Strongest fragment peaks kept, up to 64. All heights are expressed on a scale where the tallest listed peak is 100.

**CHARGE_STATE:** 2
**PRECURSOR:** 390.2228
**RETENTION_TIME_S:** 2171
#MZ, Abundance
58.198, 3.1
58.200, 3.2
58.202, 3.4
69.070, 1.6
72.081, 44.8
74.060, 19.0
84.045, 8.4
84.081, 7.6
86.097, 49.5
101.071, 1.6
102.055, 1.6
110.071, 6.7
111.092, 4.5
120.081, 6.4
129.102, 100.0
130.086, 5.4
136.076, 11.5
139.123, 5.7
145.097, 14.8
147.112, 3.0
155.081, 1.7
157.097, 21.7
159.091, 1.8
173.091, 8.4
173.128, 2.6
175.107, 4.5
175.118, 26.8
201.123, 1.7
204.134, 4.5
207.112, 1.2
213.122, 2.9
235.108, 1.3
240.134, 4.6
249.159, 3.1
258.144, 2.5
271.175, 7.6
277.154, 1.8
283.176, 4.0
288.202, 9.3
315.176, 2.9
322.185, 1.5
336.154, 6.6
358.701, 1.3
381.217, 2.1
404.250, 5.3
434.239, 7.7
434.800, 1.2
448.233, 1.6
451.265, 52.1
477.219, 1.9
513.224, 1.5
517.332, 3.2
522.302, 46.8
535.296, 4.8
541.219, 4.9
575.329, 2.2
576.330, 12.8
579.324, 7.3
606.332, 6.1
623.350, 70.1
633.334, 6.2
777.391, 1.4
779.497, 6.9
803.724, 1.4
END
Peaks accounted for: [(175.12, "y1"), (288.20, "y2"), (451.27, "y3"), (522.30, "y4"), (623.35, "y5"), (157.10, "b2"), (258.14, "b3"), (271.18, "y2-NH3"), (434.24, "y3-NH3"), (240.13, "b3-H2O"), (129.10, "a2"), (381.22, "p-H2O++"), (145.10, "internal TA-CO"), (155.08, "internal TA-H2O"), (173.09, "internal TA"), (173.13, "internal VT-CO"), (201.12, "internal VT"), (207.11, "internal AY-CO"), (235.11, "internal AY"), (249.16, "internal YL-CO"), (277.15, "internal YL"), (336.15, "internal TAY"), (72.08, "immonium V"), (74.06, "immonium T"), (86.10, "immonium L/I"), (136.08, "immonium Y")]
Peptide call: GVTAYLR (firm)
Mods: none | Intensity explained: 77% | Backbone bonds with an ion: 5 of 6 | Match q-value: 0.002 | Protein's organism: Schistosoma mansoni | Stretches of unproven order: G1-V2

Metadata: Sample origin: Schistosoma mansoni. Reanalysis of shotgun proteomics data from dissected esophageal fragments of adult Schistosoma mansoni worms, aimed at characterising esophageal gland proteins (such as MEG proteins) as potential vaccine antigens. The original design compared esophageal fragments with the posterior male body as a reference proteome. The sample: material: esophageal fragment of adult worm; time: adult, 45 days after mouse infection. Peptides were generated by digestion with trypsin. Recorded on Q Exactive HF.